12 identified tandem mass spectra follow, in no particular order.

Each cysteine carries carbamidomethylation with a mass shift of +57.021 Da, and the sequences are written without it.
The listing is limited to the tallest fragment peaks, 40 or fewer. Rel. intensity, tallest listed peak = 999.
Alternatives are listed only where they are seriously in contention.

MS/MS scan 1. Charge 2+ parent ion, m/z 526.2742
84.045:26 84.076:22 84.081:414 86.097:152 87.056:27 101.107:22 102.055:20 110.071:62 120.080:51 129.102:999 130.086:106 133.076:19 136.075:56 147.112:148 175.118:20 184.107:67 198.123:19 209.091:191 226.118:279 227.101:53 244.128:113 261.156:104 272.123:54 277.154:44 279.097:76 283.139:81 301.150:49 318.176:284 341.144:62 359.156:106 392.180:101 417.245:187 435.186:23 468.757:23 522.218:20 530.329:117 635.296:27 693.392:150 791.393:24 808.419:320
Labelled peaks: 175.118 is y1 +R; 417.245 is y3 +Q(deam)I; 693.392 is y5 +IY; 808.419 is y6 +N(deam); 244.128 is b2 +KN(deam); 359.156 is b3 +N(deam); 635.296 is b5 +IY; 791.393 is y6-NH3; 226.118 is b2-H2O; 227.101 is b2-NH3; 341.144 is b3-H2O; 101.107 is a1; 392.180 is internal N(deam)IY; 84.081 is immonium K-NH3; 86.097 is immonium L/I; 136.075 is immonium Y
Sequence: KN(deam)N(deam)IYQ(deam)IR
Match probability: 95%
Cleavages seen: 4 of 7; Neutral mass: 1050.534 Da

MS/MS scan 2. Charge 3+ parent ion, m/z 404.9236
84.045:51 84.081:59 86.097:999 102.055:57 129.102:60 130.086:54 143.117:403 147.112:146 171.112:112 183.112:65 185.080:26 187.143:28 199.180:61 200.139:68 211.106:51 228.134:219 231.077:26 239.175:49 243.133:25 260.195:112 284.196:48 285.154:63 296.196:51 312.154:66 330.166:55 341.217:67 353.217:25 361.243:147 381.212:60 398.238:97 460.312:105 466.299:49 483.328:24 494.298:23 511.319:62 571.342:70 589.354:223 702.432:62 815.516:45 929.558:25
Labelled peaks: 147.112 is y1 +K; 260.195 is y2 +L; 361.243 is y3 +T; 460.312 is y4 +V; 589.354 is y5 +Q(deam); 702.432 is y6 +L; 815.516 is y7 +L; 929.558 is y8 +N; 171.112 is b2 +GI; 284.196 is b3 +L; 398.238 is b4 +N; 511.319 is b5 +L; 129.102 is y1-H2O; 130.086 is y1-NH3; 571.342 is y5-H2O; 381.212 is b4-NH3; 494.298 is b5-NH3; 143.117 is a2; 483.328 is a5; 200.139 is internal LN-CO; 228.134 is internal LN; 243.133 is internal LQ(deam); 312.154 is internal Q(deam)VT-H2O; 330.166 is internal Q(deam)VT; 341.217 is internal ILN; 84.081 is immonium K-NH3; 86.097 is immonium L/I
Sequence: GILNLLQ(deam)VTLK
Match probability: 99%
Cleavages seen: 9 of 10; Neutral mass: 1211.749 Da

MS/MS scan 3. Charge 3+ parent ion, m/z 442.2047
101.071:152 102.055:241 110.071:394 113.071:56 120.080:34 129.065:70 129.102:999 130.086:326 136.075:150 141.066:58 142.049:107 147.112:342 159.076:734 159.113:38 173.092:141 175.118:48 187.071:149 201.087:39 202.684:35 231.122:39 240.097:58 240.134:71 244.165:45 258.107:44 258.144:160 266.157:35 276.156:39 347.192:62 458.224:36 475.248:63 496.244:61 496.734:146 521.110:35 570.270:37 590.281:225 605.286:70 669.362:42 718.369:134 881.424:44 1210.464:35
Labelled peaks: 147.112 is y1 +K; 276.156 is y2 +E; 347.192 is y3 +A; 475.248 is y4 +Q; 590.281 is y5 +D; 718.369 is y6 +K; 881.424 is y7 +Y; 605.286 is y10^2 +AEQ; 187.071 is b2 +N(deam)A; 129.102 is y1-H2O; 130.086 is y1-NH3; 258.144 is y2-H2O; 458.224 is y4-NH3; 496.244 is y8-H2O^2; 496.734 is y8-NH3^2; 159.076 is a2; 173.092 is internal AE-CO; 201.087 is internal AE; 240.097 is internal EQ-H2O; 258.107 is internal EQ; 101.071 is immonium Q; 102.055 is immonium E; 136.075 is immonium Y
Sequence: N(deam)AEQYKDQAEK
Match probability: 98%
Cleavages seen: 9 of 10; Neutral mass: 1323.592 Da

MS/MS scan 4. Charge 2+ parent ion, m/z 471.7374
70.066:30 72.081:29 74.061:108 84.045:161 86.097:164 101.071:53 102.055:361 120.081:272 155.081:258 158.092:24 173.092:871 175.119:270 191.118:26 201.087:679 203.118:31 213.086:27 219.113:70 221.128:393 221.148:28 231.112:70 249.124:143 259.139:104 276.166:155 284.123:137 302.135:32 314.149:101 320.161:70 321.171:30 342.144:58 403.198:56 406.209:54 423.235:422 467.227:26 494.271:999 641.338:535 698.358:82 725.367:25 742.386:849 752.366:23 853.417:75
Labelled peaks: 175.119 is y1 +R; 276.166 is y2 +T; 423.235 is y3 +F; 494.271 is y4 +A; 641.338 is y5 +F; 321.171 is y5^2; 742.386 is y6 +T; 201.087 is b2 +AQ(deam); 302.135 is b3 +T; 158.092 is y1-NH3; 259.139 is y2-NH3; 406.209 is y3-NH3; 853.417 is y7-H2O; 284.123 is b3-H2O; 173.092 is a2; 191.118 is internal FA-CO; 219.113 is internal FA; 221.128 is internal TF-CO; 231.112 is internal TF-H2O; 249.124 is internal TF; 320.161 is internal TFA; 467.227 is internal TFAF; 74.061 is immonium T; 120.081 is immonium F
Sequence: AQ(deam)TFAFTR
Match probability: 99%
Cleavages seen: 6 of 7; Neutral mass: 941.460 Da

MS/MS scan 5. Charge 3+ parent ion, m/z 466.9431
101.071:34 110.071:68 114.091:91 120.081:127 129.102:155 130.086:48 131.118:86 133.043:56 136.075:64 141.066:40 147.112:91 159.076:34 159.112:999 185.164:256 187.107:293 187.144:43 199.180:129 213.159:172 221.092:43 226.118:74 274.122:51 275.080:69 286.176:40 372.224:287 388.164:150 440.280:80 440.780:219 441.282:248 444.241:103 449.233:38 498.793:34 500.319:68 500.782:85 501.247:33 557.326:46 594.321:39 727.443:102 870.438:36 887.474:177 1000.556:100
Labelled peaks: 147.112 is y1 +K; 372.224 is y3 +PQ; 500.319 is y4 +K; 727.443 is y6 +NL; 887.474 is y7 +C; 444.241 is y7^2; 1000.556 is y8 +L; 500.782 is y8^2; 557.326 is y9^2 +L; 187.107 is b2 +SV; 286.176 is b3 +V; 129.102 is y1-H2O; 130.086 is y1-NH3; 159.112 is a2; 185.164 is internal VL-CO; 213.159 is internal VL; 226.118 is internal PQ; 274.122 is internal LC; 275.080 is internal CN; 388.164 is internal LCN; 501.247 is internal LLCN; 101.071 is immonium Q; 133.043 is immonium C(cam)
Sequence: SVVLLCNLKPQK
Match probability: 99%
Cleavages seen: 8 of 11; From protein: Tyrosine--tRNA ligase, cytoplasmic (yars1, Q6DIJ1); Neutral mass: 1397.807 Da

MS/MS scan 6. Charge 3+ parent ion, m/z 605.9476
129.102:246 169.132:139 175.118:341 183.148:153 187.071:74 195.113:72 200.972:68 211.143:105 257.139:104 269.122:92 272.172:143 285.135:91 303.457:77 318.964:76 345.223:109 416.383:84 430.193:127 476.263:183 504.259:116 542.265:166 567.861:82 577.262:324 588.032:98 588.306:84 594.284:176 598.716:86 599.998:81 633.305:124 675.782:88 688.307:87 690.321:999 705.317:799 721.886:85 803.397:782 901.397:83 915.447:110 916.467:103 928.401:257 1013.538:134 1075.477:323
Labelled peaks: 175.118 is y1 +R; 272.172 is y2 +P; 901.397 is y7; 430.193 is b4; 577.262 is b5 +F; 705.317 is b6 +Q; 915.447 is b8 +PL; 504.259 is y4-H3PO4; 633.305 is y5-H3PO4; 690.321 is y6-H3PO4; 803.397 is y7-H3PO4; 916.467 is y8-H3PO4; 1013.538 is y9-H3PO4; 688.307 is b6-NH3; 183.148 is internal PL-CO; 187.071 is internal DA; 211.143 is internal PL
Sequence: KN(deam)DAFQPLLGES(ph)YPR
Match probability: 99%
Cleavages seen: 6 of 14; Neutral mass: 1814.821 Da

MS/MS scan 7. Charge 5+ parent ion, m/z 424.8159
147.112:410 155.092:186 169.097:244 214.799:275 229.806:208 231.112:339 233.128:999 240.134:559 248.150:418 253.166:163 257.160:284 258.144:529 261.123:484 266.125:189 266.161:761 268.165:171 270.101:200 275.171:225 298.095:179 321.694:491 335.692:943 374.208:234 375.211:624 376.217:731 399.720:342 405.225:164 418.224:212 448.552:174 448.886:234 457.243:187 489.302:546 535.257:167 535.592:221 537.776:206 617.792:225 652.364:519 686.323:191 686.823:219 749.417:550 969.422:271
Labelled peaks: 147.112 is y1 +K; 275.171 is y2 +Q; 376.217 is y3 +T; 489.302 is y4 +L; 652.364 is y5 +Y; 749.417 is y6 +P; 375.211 is y6^2; 266.161 is b2 +HK; 335.692 is b6^2; 399.720 is b7^2 +Q; 537.776 is b9^2 +FE; 617.792 is b10^2 +C; 686.323 is b11^2 +H; 257.160 is y2-H2O; 258.144 is y2-NH3; 248.150 is b2-H2O; 169.097 is internal PA; 233.128 is internal PY-CO; 261.123 is internal PY; 266.125 is internal HQ; 268.165 is internal PAV; 270.101 is internal CH-CO; 298.095 is internal CH; 374.208 is internal PYL; 405.225 is internal PAVH; 686.823 is b11^2 M+1
Sequence: HKPAVHQFECHPYLTQK
Match probability: 99%
Cleavages seen: 11 of 16; Neutral mass: 2119.043 Da

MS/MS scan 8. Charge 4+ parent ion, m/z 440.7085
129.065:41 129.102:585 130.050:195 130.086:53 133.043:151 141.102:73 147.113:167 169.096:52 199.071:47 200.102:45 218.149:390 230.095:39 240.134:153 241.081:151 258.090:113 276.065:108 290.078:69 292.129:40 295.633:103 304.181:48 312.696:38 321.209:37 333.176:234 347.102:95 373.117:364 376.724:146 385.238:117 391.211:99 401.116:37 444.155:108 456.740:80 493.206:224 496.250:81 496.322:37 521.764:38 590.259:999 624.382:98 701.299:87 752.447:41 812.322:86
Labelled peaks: 147.113 is y1 +K; 218.149 is y2 +A; 333.176 is y3 +D; 493.206 is y4 +C; 590.259 is y5 +P; 295.633 is y5^2; 129.102 is b2^2 +KK; 496.322 is b5 +PAA; 624.382 is b6 +Q; 312.696 is b6^2; 752.447 is b7 +Q; 376.724 is b7^2; 456.740 is b8^2 +C; 130.086 is y1-NH3; 304.181 is b6-NH3^2; 141.102 is internal PA-CO; 169.096 is internal PA; 200.102 is internal AQ; 230.095 is internal PC-CO; 240.134 is internal PAA; 258.090 is internal PC; 276.065 is internal CD; 290.078 is internal CE; 347.102 is internal CDA; 373.117 is internal PCD; 444.155 is internal PCDA; 496.250 is internal PAAQQ; 133.043 is immonium C(cam)
Sequence: KKPAAQQCEEPCDAK
Match probability: 99%
Cleavages seen: 10 of 14; Neutral mass: 1758.805 Da

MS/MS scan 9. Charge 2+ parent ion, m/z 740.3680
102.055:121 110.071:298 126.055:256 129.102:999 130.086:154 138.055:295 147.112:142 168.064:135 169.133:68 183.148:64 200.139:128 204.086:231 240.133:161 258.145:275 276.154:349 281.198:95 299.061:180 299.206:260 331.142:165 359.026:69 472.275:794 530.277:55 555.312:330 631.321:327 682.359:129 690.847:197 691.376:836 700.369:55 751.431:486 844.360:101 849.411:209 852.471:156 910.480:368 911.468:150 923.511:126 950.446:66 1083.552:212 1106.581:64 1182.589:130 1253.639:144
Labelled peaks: 147.112 is y1 +K; 276.154 is y2 +E; 472.275 is y4 +PV; 849.411 is y7 +PVT(ph); 200.139 is b2 +KA; 299.206 is b3 +V; 530.277 is b5 +CA; 631.321 is b6 +T; 129.102 is y1-H2O; 130.086 is y1-NH3; 258.145 is y2-H2O; 555.312 is y5-H3PO4; 751.431 is y7-H3PO4; 852.471 is y8-H3PO4; 923.511 is y9-H3PO4; 1083.552 is y10-H3PO4; 281.198 is b3-H2O; 910.480 is b9-H3PO4; 691.376 is precursor-H3PO4^2; 331.142 is internal AVC; 102.055 is immonium E; 911.468 is b9-H3PO4 M+1
Sequence: KAVCATPVT(ph)PVEK
Match probability: 99%
Cleavages seen: 7 of 12; Neutral mass: 1478.721 Da

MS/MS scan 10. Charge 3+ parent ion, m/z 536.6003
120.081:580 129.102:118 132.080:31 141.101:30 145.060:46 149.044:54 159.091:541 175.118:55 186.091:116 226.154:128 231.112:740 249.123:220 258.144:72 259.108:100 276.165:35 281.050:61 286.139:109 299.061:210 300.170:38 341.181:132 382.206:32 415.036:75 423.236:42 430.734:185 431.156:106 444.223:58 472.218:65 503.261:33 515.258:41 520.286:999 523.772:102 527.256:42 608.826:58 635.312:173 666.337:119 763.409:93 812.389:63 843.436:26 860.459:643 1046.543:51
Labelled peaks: 175.118 is y1 +R; 276.165 is y2 +T; 423.236 is y3 +F; 520.286 is y4 +P; 635.312 is y5 +D; 763.409 is y6 +K; 382.206 is y6^2; 860.459 is y7 +P; 430.734 is y7^2; 1046.543 is y8 +W; 523.772 is y8^2; 608.826 is y10^2 +GL; 666.337 is y11^2 +N(deam); 503.261 is y4-NH3; 843.436 is y7-NH3; 515.258 is y8-NH3^2; 259.108 is b2-H2O; 431.156 is b4-H2O; 249.123 is a2; 226.154 is internal PK; 286.139 is internal N(deam)GL; 300.170 is internal LW; 341.181 is internal PKD; 472.218 is internal N(deam)GLW; 527.256 is internal WPKD; 120.081 is immonium F; 159.091 is immonium W
Sequence: EFN(deam)GLWPKDPFTR
Match probability: 99%
Cleavages seen: 10 of 12; Neutral mass: 1606.779 Da

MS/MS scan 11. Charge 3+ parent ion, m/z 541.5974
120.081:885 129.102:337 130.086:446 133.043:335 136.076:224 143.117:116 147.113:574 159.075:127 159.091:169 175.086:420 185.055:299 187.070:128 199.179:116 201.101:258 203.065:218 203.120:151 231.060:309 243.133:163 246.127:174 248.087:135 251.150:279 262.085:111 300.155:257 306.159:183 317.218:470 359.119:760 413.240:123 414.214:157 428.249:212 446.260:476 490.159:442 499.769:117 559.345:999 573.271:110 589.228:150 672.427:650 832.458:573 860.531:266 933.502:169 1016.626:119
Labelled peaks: 147.113 is y1 +K; 317.218 is y3 +GI; 446.260 is y4 +E; 559.345 is y5 +I; 672.427 is y6 +I; 832.458 is y7 +C; 933.502 is y8 +T; 231.060 is b2 +DD; 359.119 is b3 +Q; 490.159 is b4 +M; 589.228 is b5 +V; 129.102 is y1-H2O; 130.086 is y1-NH3; 428.249 is y4-H2O; 203.065 is a2; 159.075 is internal EG-CO; 187.070 is internal EG; 243.133 is internal IE; 262.085 is internal TC; 300.155 is internal IEG; 413.240 is internal IIEG; 133.043 is immonium C(cam)
Sequence: DDQMVTTCIIEGIK
Match probability: 99%
Cleavages seen: 11 of 13; Neutral mass: 1621.770 Da

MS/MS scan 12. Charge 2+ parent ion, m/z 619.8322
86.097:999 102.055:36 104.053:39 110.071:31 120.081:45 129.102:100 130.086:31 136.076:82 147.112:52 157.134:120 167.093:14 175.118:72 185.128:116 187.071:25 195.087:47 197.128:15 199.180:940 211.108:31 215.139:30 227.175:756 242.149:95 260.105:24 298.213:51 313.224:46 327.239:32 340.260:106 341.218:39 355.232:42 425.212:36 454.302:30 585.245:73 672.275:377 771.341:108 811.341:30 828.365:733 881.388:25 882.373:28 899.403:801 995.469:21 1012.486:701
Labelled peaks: 175.118 is y1 +R; 425.212 is y3 +YS; 585.245 is y4 +C; 672.275 is y5 +S; 771.341 is y6 +V; 828.365 is y7 +G; 899.403 is y8 +A; 1012.486 is y9 +I; 227.175 is b2 +LI; 340.260 is b3 +I; 811.341 is y7-NH3; 881.388 is y8-H2O; 882.373 is y8-NH3; 995.469 is y9-NH3; 199.180 is a2; 157.134 is internal IA-CO; 185.128 is internal IA; 242.149 is internal IAG; 298.213 is internal IIA; 341.218 is internal IAGV; 355.232 is internal IIAG; 86.097 is immonium L/I; 136.076 is immonium Y
Sequence: LIIAGVSCYSR
Match probability: 99%
Cleavages seen: 8 of 10; Neutral mass: 1237.650 Da

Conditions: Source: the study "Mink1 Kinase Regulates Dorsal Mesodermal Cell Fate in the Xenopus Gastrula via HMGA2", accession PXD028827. The analysed material came from Xenopus tropicalis. Uninjected control and mink1 CRISPR (crispant) embryos were collected at gastrula stages 10, 11.5 and 12 (stage 12 crispants split into phenotypic and normal-looking embryos) for proteomics to find mink1 targets, each sample analysed as an enriched fraction and its flow-through. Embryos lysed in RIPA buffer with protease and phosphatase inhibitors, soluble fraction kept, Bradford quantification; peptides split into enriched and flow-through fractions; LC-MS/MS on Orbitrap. Data acquired on LTQ Orbitrap Elite.